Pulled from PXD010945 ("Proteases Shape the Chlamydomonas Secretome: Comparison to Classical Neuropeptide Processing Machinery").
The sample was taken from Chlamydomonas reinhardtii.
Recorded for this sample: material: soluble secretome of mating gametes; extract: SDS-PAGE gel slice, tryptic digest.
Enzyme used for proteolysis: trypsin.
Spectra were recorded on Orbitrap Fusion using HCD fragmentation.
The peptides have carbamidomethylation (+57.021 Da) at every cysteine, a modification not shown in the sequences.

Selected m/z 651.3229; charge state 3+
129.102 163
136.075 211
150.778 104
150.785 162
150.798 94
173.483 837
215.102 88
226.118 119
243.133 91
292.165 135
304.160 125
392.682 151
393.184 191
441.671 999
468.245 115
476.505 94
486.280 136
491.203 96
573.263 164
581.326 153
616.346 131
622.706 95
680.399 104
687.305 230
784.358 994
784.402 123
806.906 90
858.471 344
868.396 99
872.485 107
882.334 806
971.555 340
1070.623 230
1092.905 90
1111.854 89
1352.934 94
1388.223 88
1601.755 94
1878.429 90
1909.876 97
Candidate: YLLDCGCVFVGHDLRK
Certainty: 60%
Neutral mass: 1950.947 Da
Labelled peaks:
129.102 163 y1-H2O
136.075 211 immonium Y
150.778 104 ?
150.785 162 ?
150.798 94 ?
173.483 837 ?
215.102 88 ?
226.118 119 ?
243.133 91 ?
292.165 135 ?
304.160 125 ?
392.682 151 ?
393.184 191 ?
441.671 999 ?
468.245 115 ?
476.505 94 ?
486.280 136 y8²⁺
491.203 96 ?
573.263 164 ?
581.326 153 ?
616.346 131 ?
622.706 95 ?
680.399 104 ?
687.305 230 ?
784.358 994 ?
784.402 123 ?
806.906 90 ?
858.471 344 ?
868.396 99 ?
872.485 107 ?
882.334 806 b7
971.555 340 y8
1070.623 230 y9
1092.905 90 ?
1111.854 89 ?
1352.934 94 ?
1388.223 88 ?
1601.755 94 ?
1878.429 90 ?
1909.876 97 ?